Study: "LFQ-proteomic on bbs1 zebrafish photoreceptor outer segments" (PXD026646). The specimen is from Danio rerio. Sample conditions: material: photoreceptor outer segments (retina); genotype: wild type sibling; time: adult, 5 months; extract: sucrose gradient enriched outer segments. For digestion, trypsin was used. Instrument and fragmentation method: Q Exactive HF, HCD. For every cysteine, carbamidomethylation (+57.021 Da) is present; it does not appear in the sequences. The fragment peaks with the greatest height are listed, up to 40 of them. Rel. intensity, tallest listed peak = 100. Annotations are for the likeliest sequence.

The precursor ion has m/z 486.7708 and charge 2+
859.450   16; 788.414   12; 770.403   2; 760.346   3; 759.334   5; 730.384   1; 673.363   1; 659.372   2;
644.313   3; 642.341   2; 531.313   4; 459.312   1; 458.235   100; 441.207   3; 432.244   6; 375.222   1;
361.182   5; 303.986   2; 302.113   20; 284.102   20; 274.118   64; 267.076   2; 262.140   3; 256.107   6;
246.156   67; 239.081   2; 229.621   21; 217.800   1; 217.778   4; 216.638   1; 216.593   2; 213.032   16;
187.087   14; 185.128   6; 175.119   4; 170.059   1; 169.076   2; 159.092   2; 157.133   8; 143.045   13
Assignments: 157.133 [a2]; 185.128 [b2]; 262.140 [y2]; 375.222 [y3]; 432.244 [y4]; 531.313 [y5]; 642.341 [y6-17]; 659.372 [y6]; 770.403 [y7-18]; 788.414 [y7]; 859.450 [y8]
Putative IDs: {"IAEQVGIDK": 0.90}
Calculated monoisotopic mass: 971.5288 Da | Precursor error: -1.8 ppm | Share of listed intensity explained: 14% | Backbone bonds with an ion: 7 of 8 | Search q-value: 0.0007 | Species: Danio rerio | Precursor neutral mass: 971.527 Da